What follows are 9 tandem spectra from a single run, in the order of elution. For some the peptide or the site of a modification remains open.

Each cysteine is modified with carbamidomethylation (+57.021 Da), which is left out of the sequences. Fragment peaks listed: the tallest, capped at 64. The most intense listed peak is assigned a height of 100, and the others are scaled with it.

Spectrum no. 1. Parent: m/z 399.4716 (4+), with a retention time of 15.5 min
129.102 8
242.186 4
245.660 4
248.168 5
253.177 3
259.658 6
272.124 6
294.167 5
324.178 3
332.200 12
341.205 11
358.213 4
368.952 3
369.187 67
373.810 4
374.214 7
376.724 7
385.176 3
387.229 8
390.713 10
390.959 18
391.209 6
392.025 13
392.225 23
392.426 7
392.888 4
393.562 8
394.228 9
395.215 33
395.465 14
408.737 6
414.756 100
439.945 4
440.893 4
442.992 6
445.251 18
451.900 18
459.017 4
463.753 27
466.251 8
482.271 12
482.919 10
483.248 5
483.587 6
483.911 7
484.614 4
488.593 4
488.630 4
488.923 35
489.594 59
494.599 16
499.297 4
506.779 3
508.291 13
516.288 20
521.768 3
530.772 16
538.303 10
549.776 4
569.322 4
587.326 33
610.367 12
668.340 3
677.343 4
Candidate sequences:
#1 KLGVHEDSQNRAKL, 0.99
Explained peaks: b2 at 242.186 | b5-NH3^2 at 259.658 | b6-NH3^2 at 324.178 | prec-NH3^4 at 395.215 | prec-NH3^4+i at 395.465 | y7^2 at 408.737 | y12^3 at 451.900 | y8^2 at 466.251 | b13^3 at 488.593 | y13^3 at 489.594 | y9-H2O^2 at 521.768 | y9^2 at 530.772 | b12^2 at 668.340 | y12^2 at 677.343

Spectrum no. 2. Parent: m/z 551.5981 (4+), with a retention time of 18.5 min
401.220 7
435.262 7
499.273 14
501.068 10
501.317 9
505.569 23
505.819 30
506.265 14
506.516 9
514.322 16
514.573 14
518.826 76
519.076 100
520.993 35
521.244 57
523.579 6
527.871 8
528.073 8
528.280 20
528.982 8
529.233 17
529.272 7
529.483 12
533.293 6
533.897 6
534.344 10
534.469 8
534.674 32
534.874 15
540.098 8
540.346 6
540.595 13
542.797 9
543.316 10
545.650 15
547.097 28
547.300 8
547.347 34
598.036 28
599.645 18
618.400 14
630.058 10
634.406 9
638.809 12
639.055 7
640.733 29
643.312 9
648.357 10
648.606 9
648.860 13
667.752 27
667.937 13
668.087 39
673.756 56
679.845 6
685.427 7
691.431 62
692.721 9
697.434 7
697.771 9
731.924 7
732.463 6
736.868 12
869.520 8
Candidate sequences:
#1 AIVKGKARLGQIVHKKTATAL, 0.90
Explained peaks: y8^2 at 435.262 | y19^4 at 505.569 | y19^4+i at 505.819 | prec-H2O^4 at 547.097 | prec-NH3^4 at 547.347 | y17^3 at 598.036 | b12^2 at 618.400 | y18^3 at 640.733 | b19^3 at 667.752 | b13^2 at 667.937 | b19^3+i at 668.087 | y19^3 at 673.756 | b20^3 at 691.431 | y7 at 732.463 | y8 at 869.520

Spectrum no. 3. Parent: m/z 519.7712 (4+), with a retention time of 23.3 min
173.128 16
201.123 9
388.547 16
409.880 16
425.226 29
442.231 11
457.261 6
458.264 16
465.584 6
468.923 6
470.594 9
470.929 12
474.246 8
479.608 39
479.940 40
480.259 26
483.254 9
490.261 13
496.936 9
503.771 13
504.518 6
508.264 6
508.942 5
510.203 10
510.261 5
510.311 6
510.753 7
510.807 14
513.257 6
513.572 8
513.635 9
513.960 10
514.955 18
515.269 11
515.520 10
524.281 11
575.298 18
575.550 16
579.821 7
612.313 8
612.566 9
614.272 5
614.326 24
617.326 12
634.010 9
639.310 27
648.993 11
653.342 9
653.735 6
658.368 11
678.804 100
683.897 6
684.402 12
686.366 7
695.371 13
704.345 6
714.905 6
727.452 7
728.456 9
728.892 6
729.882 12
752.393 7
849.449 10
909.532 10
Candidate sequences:
#1 ERVRNKEPM(+15.99)APLDSVRY, 0.90
Explained peaks: b10^3 at 409.880 | y7^2 at 425.226 | b11^3 at 442.231 | prec-CH4SO^4 at 503.771 | prec-H2O^4 at 515.269 | prec-NH3^4 at 515.520 | y4 at 524.281 | y5 at 639.310 | y6 at 752.393 | y7 at 849.449

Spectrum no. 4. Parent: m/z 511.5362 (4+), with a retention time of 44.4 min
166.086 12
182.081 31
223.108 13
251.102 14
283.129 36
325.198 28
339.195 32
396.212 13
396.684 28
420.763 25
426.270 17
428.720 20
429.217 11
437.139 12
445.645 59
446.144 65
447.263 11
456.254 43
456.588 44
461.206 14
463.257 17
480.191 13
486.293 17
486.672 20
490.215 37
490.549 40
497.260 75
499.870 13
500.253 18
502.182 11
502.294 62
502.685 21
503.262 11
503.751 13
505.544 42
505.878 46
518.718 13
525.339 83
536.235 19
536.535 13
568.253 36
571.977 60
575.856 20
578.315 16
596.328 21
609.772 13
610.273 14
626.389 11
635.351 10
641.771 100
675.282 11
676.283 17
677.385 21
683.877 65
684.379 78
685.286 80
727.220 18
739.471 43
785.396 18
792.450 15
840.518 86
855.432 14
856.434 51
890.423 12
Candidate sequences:
#1 AGVGRHVPELRVDGPVKAW, 0.60
Explained peaks: b7^2 at 339.195 | y12^3 at 456.254 | y12^3+i at 456.588 | b6 at 578.315 | y11^2 at 635.351 | b7 at 677.385 | y12^2 at 683.877 | y12^2+i at 684.379

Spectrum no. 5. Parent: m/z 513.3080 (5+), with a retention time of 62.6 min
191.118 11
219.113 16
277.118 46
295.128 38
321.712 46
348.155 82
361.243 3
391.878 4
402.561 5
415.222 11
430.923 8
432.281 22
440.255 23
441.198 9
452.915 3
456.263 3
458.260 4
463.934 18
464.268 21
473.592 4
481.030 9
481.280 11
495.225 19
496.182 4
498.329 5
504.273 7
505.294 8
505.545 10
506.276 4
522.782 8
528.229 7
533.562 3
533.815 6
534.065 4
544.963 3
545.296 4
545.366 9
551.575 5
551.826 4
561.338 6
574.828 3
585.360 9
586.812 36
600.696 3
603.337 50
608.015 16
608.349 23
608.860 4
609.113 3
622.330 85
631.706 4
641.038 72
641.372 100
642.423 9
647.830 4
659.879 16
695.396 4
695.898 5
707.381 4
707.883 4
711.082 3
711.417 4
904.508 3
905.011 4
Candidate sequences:
#1 IAVKGEAKPTDKEIIIDVPLATKL, 0.60
Explained peaks: y6^2 at 321.712 | y3 at 361.243 | y4 at 432.281 | y5 at 545.366 | b17^3 at 608.015 | b17^3+i at 608.349 | b18^3 at 641.038 | b18^3+i at 641.372 | y6 at 642.423 | b20^3 at 711.082 | b20^3+i at 711.417

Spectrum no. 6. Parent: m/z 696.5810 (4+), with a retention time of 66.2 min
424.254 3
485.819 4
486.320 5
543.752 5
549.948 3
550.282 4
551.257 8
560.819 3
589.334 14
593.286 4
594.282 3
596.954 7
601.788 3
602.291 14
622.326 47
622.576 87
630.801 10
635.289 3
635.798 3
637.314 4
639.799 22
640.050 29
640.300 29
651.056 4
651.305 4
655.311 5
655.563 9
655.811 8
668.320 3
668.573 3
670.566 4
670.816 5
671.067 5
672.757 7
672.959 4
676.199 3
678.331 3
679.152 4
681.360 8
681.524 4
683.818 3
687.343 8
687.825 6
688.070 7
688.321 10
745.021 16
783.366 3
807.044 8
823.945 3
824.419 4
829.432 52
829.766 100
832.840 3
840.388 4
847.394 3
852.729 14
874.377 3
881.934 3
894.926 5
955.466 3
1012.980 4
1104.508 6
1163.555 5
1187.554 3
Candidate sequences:
#1 NLHADAHDFDSHTSDLEEISRKVF, 0.90
Explained peaks: y14^3 at 549.948 | y14^3+i at 550.282 | b5 at 551.257 | y9^2 at 560.819 | y16^3 at 637.314 | y22^4 at 639.799 | y22^4+i at 640.050 | y22^4+2i at 640.300 | y19^3 at 745.021 | y20^3 at 783.366 | y21^3 at 807.044 | y14^2 at 824.419 | b22^3 at 840.388 | y22^3 at 852.729 | b8 at 874.377 | y15^2 at 881.934 | y16^2 at 955.466 | y17^2 at 1012.980

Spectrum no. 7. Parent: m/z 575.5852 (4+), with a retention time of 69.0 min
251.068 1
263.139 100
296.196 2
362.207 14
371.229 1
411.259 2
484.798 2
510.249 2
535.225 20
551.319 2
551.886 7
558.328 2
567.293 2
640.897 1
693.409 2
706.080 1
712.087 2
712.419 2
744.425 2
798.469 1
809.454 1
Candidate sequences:
#1 VASLVADRRVIVPGDSLKVTGF, 0.60
Explained peaks: b4 at 371.229 | y5 at 551.319 | b21^3 at 712.087 | b21^3+i at 712.419 | y14^2 at 744.425 | b16-H2O^2 at 809.454

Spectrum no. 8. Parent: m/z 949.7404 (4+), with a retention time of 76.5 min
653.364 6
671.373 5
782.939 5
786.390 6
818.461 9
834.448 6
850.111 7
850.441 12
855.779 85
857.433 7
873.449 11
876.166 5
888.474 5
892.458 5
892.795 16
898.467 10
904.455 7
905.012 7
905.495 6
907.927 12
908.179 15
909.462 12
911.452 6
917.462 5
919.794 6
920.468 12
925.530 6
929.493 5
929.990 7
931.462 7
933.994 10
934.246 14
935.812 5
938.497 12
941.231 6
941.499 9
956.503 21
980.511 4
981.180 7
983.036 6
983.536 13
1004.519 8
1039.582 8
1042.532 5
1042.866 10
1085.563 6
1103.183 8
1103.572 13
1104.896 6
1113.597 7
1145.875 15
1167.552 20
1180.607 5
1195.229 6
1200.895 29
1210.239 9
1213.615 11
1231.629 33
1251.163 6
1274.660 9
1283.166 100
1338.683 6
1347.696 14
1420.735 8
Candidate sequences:
#1 EKQVSVDAVFQPNEM(+15.99)IDTIAITKGHGVQGVVQRW, 0.90
Explained peaks: b6-H2O at 653.364 | b6 at 671.373 | y14^2 at 782.939 | y15^2 at 818.461 | y23^3 at 855.779 | b8 at 857.433 | y24^3 at 898.467 | b16-NH3^2 at 907.927 | y17^2 at 925.530 | b9-H2O at 938.497 | b9 at 956.503 | y26^3 at 980.511 | y18^2 at 983.036 | y18^2+i at 983.536 | y19^2 at 1039.582 | y28^3 at 1042.532 | y28^3+i at 1042.866 | b10-H2O at 1085.563 | b10 at 1103.572 | b11-H2O at 1213.615 | b11 at 1231.629 | y23-CH4SO^2 at 1251.163 | y23-NH3^2 at 1274.660 | y23^2 at 1283.166 | y24-NH3^2 at 1338.683 | y25^2 at 1420.735

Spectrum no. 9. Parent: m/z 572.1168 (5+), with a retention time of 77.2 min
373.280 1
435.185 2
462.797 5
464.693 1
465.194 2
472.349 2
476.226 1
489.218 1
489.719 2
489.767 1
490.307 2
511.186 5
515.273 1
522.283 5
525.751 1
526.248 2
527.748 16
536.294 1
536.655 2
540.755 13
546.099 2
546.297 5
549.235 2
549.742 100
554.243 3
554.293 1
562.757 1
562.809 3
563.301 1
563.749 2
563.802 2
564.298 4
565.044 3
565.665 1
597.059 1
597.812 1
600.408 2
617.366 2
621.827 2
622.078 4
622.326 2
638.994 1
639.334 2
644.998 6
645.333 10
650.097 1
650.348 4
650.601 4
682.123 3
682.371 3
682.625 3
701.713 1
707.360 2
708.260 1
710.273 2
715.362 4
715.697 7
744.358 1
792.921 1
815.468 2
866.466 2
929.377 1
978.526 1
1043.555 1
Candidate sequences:
#1 QAEKDFNLKEHPEIPGVPNLQVIKL, 0.90
Explained peaks: y3 at 373.280 | y8^2 at 462.797 | y4 at 472.349 | y5 at 600.408 | b17^3 at 644.998 | b17^3+i at 645.333 | b19^3 at 715.362 | b19^3+i at 715.697 | b23^3 at 866.466

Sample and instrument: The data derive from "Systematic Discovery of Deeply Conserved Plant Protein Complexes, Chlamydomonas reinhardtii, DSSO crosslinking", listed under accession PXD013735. Origin (species): Chlamydomonas reinhardtii. Sample details: run type: fraction series; strain: UTEX 90; material: whole-cell native extract; treatment: DSSO crosslinking (0.5 mM, 1 hour); extract: size exclusion chromatography fraction of native extract; fraction: SEC fraction 6. The protein sample was treated with chymotrypsin for digestion. Fragmentation: CID; instrument: Orbitrap Fusion Lumos.